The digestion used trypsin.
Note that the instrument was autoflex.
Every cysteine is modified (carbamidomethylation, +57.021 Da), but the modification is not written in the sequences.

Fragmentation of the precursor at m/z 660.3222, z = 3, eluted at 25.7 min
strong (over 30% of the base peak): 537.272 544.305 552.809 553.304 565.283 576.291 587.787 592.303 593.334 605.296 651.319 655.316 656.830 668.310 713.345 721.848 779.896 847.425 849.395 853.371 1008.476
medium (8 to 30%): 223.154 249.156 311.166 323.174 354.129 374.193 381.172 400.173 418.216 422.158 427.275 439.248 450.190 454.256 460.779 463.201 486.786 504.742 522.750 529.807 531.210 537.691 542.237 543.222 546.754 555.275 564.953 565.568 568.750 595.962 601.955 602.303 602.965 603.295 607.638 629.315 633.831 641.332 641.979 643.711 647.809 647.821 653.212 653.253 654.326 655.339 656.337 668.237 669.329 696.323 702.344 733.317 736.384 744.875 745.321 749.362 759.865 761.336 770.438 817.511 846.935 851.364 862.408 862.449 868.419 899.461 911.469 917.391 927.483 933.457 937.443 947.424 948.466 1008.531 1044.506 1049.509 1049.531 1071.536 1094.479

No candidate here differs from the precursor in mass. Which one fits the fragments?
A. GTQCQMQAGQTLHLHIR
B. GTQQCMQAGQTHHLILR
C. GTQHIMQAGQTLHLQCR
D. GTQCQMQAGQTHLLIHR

Answer: C
Matches among the b and y ions: 1 for A, 2 for B, 11 for C and 1 for D.

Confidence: 99%
Matched peaks: y3 (463.201), y4 (576.291), y5 (713.345), y7 (927.483), y10++ (592.303), y11++ (656.337), y12++ (721.848), y14++ (846.935), y14+++ (564.953), y15+++ (607.638), b5 (537.272), b6 (668.310), b13++ (702.344), y5-NH3 (696.323), y11-NH3++ (647.821), b8-H2O (849.395), b11-NH3++ (568.750), precursor-H2O+++ (654.326), y14+++ 13C (565.283)